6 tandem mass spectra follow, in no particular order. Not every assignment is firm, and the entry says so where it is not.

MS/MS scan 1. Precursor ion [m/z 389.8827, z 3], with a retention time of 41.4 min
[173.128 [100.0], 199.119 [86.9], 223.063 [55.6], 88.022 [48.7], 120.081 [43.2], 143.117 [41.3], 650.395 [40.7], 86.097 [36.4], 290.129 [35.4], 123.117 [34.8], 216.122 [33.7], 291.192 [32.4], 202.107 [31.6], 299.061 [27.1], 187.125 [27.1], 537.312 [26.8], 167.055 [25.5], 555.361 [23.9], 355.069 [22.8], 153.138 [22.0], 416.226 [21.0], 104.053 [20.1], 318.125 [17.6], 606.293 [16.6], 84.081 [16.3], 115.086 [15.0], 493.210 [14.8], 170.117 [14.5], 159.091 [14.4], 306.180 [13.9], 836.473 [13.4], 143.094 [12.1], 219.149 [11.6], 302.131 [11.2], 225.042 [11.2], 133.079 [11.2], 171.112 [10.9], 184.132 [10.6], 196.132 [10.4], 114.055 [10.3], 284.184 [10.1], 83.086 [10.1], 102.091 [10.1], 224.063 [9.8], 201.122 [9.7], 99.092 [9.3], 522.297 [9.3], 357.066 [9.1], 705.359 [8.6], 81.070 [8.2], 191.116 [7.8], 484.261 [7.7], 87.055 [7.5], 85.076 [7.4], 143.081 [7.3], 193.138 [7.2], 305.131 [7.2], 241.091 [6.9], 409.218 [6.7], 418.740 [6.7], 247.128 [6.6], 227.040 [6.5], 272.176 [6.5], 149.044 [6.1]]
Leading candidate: SLMWLSFRK - 0.95
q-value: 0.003
Identified fragments:
[173.128 [100.0] [a2], 199.119 [86.9] [unassigned], 223.063 [55.6] [unassigned], 88.022 [48.7] [unassigned], 120.081 [43.2] [immonium F], 143.117 [41.3] [unassigned], 650.395 [40.7] [y5], 86.097 [36.4] [immonium L/I], 290.129 [35.4] [unassigned], 123.117 [34.8] [unassigned], 216.122 [33.7] [unassigned], 291.192 [32.4] [unassigned], 202.107 [31.6] [unassigned], 299.061 [27.1] [unassigned], 187.125 [27.1] [unassigned], 537.312 [26.8] [y4], 167.055 [25.5] [unassigned], 555.361 [23.9] [unassigned], 355.069 [22.8] [unassigned], 153.138 [22.0] [unassigned], 416.226 [21.0] [unassigned], 104.053 [20.1] [immonium M], 318.125 [17.6] [unassigned], 606.293 [16.6] [unassigned], 84.081 [16.3] [immonium K-NH3], 115.086 [15.0] [unassigned], 493.210 [14.8] [unassigned], 170.117 [14.5] [unassigned], 159.091 [14.4] [immonium W], 306.180 [13.9] [unassigned], 836.473 [13.4] [y6], 143.094 [12.1] [unassigned], 219.149 [11.6] [unassigned], 302.131 [11.2] [unassigned], 225.042 [11.2] [unassigned], 133.079 [11.2] [unassigned], 171.112 [10.9] [unassigned], 184.132 [10.6] [unassigned], 196.132 [10.4] [unassigned], 114.055 [10.3] [unassigned], 284.184 [10.1] [unassigned], 83.086 [10.1] [unassigned], 102.091 [10.1] [unassigned], 224.063 [9.8] [unassigned], 201.122 [9.7] [b2], 99.092 [9.3] [unassigned], 522.297 [9.3] [unassigned], 357.066 [9.1] [unassigned], 705.359 [8.6] [unassigned], 81.070 [8.2] [unassigned], 191.116 [7.8] [unassigned], 484.261 [7.7] [y7 2+], 87.055 [7.5] [unassigned], 85.076 [7.4] [unassigned], 143.081 [7.3] [unassigned], 193.138 [7.2] [unassigned], 305.131 [7.2] [unassigned], 241.091 [6.9] [unassigned], 409.218 [6.7] [unassigned], 418.740 [6.7] [y6 2+], 247.128 [6.6] [unassigned], 227.040 [6.5] [unassigned], 272.176 [6.5] [unassigned], 149.044 [6.1] [unassigned]]

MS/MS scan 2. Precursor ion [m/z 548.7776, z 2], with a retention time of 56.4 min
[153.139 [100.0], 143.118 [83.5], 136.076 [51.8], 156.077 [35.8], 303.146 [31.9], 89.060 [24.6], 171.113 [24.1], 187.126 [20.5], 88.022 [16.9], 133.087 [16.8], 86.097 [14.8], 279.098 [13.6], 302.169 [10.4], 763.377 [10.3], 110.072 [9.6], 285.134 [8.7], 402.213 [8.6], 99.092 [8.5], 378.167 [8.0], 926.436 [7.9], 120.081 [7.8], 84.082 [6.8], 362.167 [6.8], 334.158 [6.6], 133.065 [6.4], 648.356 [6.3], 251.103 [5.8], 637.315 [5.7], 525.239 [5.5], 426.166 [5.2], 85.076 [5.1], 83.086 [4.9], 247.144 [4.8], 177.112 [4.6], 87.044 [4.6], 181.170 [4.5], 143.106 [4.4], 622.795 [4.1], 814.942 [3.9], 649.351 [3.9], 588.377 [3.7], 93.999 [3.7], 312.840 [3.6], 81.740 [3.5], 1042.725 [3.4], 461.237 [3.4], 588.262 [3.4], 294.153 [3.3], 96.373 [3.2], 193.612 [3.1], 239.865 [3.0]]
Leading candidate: AVYDVFVFH - 0.99
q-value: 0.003
Identified fragments:
[153.139 [100.0] [unassigned], 143.118 [83.5] [a2], 136.076 [51.8] [immonium Y], 156.077 [35.8] [y1], 303.146 [31.9] [y2], 89.060 [24.6] [unassigned], 171.113 [24.1] [b2], 187.126 [20.5] [unassigned], 88.022 [16.9] [unassigned], 133.087 [16.8] [unassigned], 86.097 [14.8] [unassigned], 279.098 [13.6] [int. YD], 302.169 [10.4] [unassigned], 763.377 [10.3] [y6], 110.072 [9.6] [immonium H], 285.134 [8.7] [y2-H2O], 402.213 [8.6] [y3], 99.092 [8.5] [unassigned], 378.167 [8.0] [int. VYD], 926.436 [7.9] [y7], 120.081 [7.8] [immonium F], 84.082 [6.8] [unassigned], 362.167 [6.8] [unassigned], 334.158 [6.6] [unassigned], 133.065 [6.4] [unassigned], 648.356 [6.3] [y5], 251.103 [5.8] [int. YD-CO], 637.315 [5.7] [unassigned], 525.239 [5.5] [int. YDVF], 426.166 [5.2] [unassigned], 85.076 [5.1] [unassigned], 83.086 [4.9] [unassigned], 247.144 [4.8] [int. VF], 177.112 [4.6] [unassigned], 87.044 [4.6] [unassigned], 181.170 [4.5] [unassigned], 143.106 [4.4] [unassigned], 622.795 [4.1] [unassigned], 814.942 [3.9] [unassigned], 649.351 [3.9] [unassigned], 588.377 [3.7] [unassigned], 93.999 [3.7] [unassigned], 312.840 [3.6] [unassigned], 81.740 [3.5] [unassigned], 1042.725 [3.4] [unassigned], 461.237 [3.4] [int. DVFV], 588.262 [3.4] [unassigned], 294.153 [3.3] [unassigned], 96.373 [3.2] [unassigned], 193.612 [3.1] [unassigned], 239.865 [3.0] [unassigned]]

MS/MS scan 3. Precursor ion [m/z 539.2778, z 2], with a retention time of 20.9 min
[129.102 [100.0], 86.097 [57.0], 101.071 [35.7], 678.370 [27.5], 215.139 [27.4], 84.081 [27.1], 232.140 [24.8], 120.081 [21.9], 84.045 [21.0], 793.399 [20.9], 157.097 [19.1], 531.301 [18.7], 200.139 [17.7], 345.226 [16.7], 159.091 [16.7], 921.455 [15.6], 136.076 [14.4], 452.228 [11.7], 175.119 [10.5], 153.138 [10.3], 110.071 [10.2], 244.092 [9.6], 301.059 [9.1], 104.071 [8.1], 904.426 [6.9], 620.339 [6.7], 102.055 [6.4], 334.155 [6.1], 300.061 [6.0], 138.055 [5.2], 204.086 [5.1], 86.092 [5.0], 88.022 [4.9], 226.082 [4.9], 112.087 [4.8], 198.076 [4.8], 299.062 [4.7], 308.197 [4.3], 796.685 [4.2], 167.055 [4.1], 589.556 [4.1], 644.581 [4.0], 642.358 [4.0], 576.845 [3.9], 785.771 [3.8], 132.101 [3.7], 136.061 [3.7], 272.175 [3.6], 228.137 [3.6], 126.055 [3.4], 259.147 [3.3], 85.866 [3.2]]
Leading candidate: GVQDFWIGR - 0.99
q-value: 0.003
Identified fragments:
[129.102 [100.0] [a2], 86.097 [57.0] [immonium L/I], 101.071 [35.7] [immonium Q], 678.370 [27.5] [y5], 215.139 [27.4] [unassigned], 84.081 [27.1] [unassigned], 232.140 [24.8] [y2], 120.081 [21.9] [immonium F], 84.045 [21.0] [immonium Q-NH3], 793.399 [20.9] [y6], 157.097 [19.1] [b2], 531.301 [18.7] [y4], 200.139 [17.7] [unassigned], 345.226 [16.7] [y3], 159.091 [16.7] [immonium W], 921.455 [15.6] [y7], 136.076 [14.4] [unassigned], 452.228 [11.7] [y7-H2O 2+], 175.119 [10.5] [y1], 153.138 [10.3] [unassigned], 110.071 [10.2] [unassigned], 244.092 [9.6] [int. QD], 301.059 [9.1] [unassigned], 104.071 [8.1] [unassigned], 904.426 [6.9] [y7-NH3], 620.339 [6.7] [unassigned], 102.055 [6.4] [unassigned], 334.155 [6.1] [int. FW], 300.061 [6.0] [unassigned], 138.055 [5.2] [unassigned], 204.086 [5.1] [unassigned], 86.092 [5.0] [unassigned], 88.022 [4.9] [unassigned], 226.082 [4.9] [unassigned], 112.087 [4.8] [immonium R-NH3], 198.076 [4.8] [unassigned], 299.062 [4.7] [unassigned], 308.197 [4.3] [unassigned], 796.685 [4.2] [unassigned], 167.055 [4.1] [unassigned], 589.556 [4.1] [unassigned], 644.581 [4.0] [unassigned], 642.358 [4.0] [unassigned], 576.845 [3.9] [unassigned], 785.771 [3.8] [unassigned], 132.101 [3.7] [unassigned], 136.061 [3.7] [unassigned], 272.175 [3.6] [unassigned], 228.137 [3.6] [unassigned], 126.055 [3.4] [unassigned], 259.147 [3.3] [unassigned], 85.866 [3.2] [unassigned]]

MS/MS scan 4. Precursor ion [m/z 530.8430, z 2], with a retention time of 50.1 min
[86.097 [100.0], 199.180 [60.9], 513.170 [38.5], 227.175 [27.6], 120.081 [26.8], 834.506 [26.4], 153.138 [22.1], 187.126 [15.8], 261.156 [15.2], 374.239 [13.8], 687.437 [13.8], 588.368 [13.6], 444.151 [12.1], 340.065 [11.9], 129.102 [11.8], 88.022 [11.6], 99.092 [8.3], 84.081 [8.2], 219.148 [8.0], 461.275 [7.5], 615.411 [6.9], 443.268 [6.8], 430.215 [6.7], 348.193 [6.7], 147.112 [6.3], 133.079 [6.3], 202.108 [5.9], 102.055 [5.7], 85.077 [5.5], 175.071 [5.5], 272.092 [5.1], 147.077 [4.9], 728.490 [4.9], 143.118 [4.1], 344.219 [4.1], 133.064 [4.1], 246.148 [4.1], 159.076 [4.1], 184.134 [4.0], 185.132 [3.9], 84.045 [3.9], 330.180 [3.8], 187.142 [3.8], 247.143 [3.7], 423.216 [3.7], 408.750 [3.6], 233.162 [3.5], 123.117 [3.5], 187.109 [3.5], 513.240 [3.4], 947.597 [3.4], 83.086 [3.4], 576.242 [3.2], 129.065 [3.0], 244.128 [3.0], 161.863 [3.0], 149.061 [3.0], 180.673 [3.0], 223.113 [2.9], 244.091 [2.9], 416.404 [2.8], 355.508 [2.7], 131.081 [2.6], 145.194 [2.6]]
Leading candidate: ILFSLLQKV - 0.70 or something unlisted - 0.30
Identified fragments:
[86.097 [100.0] [immonium L/I], 199.180 [60.9] [a2], 513.170 [38.5] [unassigned], 227.175 [27.6] [b2], 120.081 [26.8] [immonium F], 834.506 [26.4] [y7], 153.138 [22.1] [unassigned], 187.126 [15.8] [unassigned], 261.156 [15.2] [unassigned], 374.239 [13.8] [b3], 687.437 [13.8] [b6], 588.368 [13.6] [unassigned], 444.151 [12.1] [unassigned], 340.065 [11.9] [unassigned], 129.102 [11.8] [unassigned], 88.022 [11.6] [unassigned], 99.092 [8.3] [unassigned], 84.081 [8.2] [immonium K-NH3], 219.148 [8.0] [unassigned], 461.275 [7.5] [b4], 615.411 [6.9] [unassigned], 443.268 [6.8] [b4-H2O], 430.215 [6.7] [unassigned], 348.193 [6.7] [int. LFS], 147.112 [6.3] [unassigned], 133.079 [6.3] [unassigned], 202.108 [5.9] [unassigned], 102.055 [5.7] [unassigned], 85.077 [5.5] [unassigned], 175.071 [5.5] [unassigned], 272.092 [5.1] [unassigned], 147.077 [4.9] [unassigned], 728.490 [4.9] [unassigned], 143.118 [4.1] [unassigned], 344.219 [4.1] [y6 2+], 133.064 [4.1] [unassigned], 246.148 [4.1] [unassigned], 159.076 [4.1] [unassigned], 184.134 [4.0] [unassigned], 185.132 [3.9] [unassigned], 84.045 [3.9] [immonium Q-NH3], 330.180 [3.8] [int. LFS-H2O], 187.142 [3.8] [unassigned], 247.143 [3.7] [unassigned], 423.216 [3.7] [unassigned], 408.750 [3.6] [y7-H2O 2+], 233.162 [3.5] [unassigned], 123.117 [3.5] [unassigned], 187.109 [3.5] [unassigned], 513.240 [3.4] [unassigned], 947.597 [3.4] [y8], 83.086 [3.4] [unassigned], 576.242 [3.2] [unassigned], 129.065 [3.0] [unassigned], 244.128 [3.0] [unassigned], 161.863 [3.0] [unassigned], 149.061 [3.0] [unassigned], 180.673 [3.0] [unassigned], 223.113 [2.9] [unassigned], 244.091 [2.9] [unassigned], 416.404 [2.8] [unassigned], 355.508 [2.7] [unassigned], 131.081 [2.6] [unassigned], 145.194 [2.6] [unassigned]]

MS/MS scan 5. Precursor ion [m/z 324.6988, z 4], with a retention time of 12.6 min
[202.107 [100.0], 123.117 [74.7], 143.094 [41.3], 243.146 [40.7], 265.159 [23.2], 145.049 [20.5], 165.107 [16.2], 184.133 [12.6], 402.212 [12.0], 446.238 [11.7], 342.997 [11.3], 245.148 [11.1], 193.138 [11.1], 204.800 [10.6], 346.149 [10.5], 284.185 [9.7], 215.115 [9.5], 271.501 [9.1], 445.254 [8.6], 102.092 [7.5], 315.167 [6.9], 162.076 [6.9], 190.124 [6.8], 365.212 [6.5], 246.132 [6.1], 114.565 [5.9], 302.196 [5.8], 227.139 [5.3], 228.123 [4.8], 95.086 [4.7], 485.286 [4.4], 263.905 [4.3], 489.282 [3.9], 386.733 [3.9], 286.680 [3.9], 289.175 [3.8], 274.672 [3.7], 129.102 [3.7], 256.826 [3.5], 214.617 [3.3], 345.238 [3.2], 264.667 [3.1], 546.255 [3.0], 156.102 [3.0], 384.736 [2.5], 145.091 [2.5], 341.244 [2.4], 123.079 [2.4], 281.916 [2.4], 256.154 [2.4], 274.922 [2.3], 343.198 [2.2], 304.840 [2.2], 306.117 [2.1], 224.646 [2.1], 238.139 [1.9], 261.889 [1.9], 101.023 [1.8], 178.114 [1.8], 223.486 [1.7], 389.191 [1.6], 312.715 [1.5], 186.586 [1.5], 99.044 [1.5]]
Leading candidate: no confident match

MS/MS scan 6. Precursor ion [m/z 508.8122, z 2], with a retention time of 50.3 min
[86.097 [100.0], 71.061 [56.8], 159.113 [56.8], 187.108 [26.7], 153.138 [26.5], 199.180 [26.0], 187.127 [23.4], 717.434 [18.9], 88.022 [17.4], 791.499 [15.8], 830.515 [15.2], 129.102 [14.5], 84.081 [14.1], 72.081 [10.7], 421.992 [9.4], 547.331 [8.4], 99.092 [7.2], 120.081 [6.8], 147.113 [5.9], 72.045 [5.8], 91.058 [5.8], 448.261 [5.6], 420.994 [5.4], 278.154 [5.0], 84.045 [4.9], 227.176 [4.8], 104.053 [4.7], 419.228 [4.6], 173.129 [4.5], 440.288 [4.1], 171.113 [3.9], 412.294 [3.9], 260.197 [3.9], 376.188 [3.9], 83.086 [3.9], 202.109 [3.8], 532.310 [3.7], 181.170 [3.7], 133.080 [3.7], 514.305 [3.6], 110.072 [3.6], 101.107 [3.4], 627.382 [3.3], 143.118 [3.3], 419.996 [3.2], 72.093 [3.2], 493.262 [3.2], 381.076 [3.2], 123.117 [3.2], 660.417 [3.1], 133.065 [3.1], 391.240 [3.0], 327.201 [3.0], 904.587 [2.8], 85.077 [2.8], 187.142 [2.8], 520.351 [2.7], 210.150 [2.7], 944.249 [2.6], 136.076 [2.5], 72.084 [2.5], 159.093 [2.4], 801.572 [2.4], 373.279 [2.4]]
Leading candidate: SVLGIVGIMK - 0.99
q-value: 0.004
Identified fragments:
[86.097 [100.0] [immonium L/I], 71.061 [56.8] [unassigned], 159.113 [56.8] [a2], 187.108 [26.7] [b2], 153.138 [26.5] [unassigned], 199.180 [26.0] [unassigned], 187.127 [23.4] [unassigned], 717.434 [18.9] [y7], 88.022 [17.4] [unassigned], 791.499 [15.8] [unassigned], 830.515 [15.2] [y8], 129.102 [14.5] [y1-H2O], 84.081 [14.1] [immonium K-NH3], 72.081 [10.7] [immonium V], 421.992 [9.4] [unassigned], 547.331 [8.4] [y5], 99.092 [7.2] [unassigned], 120.081 [6.8] [unassigned], 147.113 [5.9] [y1], 72.045 [5.8] [unassigned], 91.058 [5.8] [unassigned], 448.261 [5.6] [y4], 420.994 [5.4] [unassigned], 278.154 [5.0] [y2], 84.045 [4.9] [unassigned], 227.176 [4.8] [unassigned], 104.053 [4.7] [immonium M], 419.228 [4.6] [unassigned], 173.129 [4.5] [unassigned], 440.288 [4.1] [unassigned], 171.113 [3.9] [int. LG], 412.294 [3.9] [unassigned], 260.197 [3.9] [unassigned], 376.188 [3.9] [unassigned], 83.086 [3.9] [unassigned], 202.109 [3.8] [unassigned], 532.310 [3.7] [unassigned], 181.170 [3.7] [unassigned], 133.080 [3.7] [unassigned], 514.305 [3.6] [unassigned], 110.072 [3.6] [unassigned], 101.107 [3.4] [immonium K], 627.382 [3.3] [unassigned], 143.118 [3.3] [int. LG-CO], 419.996 [3.2] [unassigned], 72.093 [3.2] [unassigned], 493.262 [3.2] [unassigned], 381.076 [3.2] [unassigned], 123.117 [3.2] [unassigned], 660.417 [3.1] [y6], 133.065 [3.1] [unassigned], 391.240 [3.0] [y3], 327.201 [3.0] [int. GIVG], 904.587 [2.8] [unassigned], 85.077 [2.8] [unassigned], 187.142 [2.8] [unassigned], 520.351 [2.7] [unassigned], 210.150 [2.7] [unassigned], 944.249 [2.6] [unassigned], 136.076 [2.5] [unassigned], 72.084 [2.5] [unassigned], 159.093 [2.4] [unassigned], 801.572 [2.4] [unassigned], 373.279 [2.4] [unassigned]]

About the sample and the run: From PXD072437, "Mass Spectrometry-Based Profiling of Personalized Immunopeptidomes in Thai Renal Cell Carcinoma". The material is from Homo sapiens. Immunopeptidomes of renal cell carcinoma tumours from 13 patients were profiled to find tumour-specific HLA class I ligands and neoantigens. Patient exome sequencing gave personalised protein databases. Peptides were identified by database search and de novo sequencing, and each tumour's peptides were fractionated and run as a fraction series. Digestion protocol: none (no protease). Spectra were acquired on Q Exactive HF.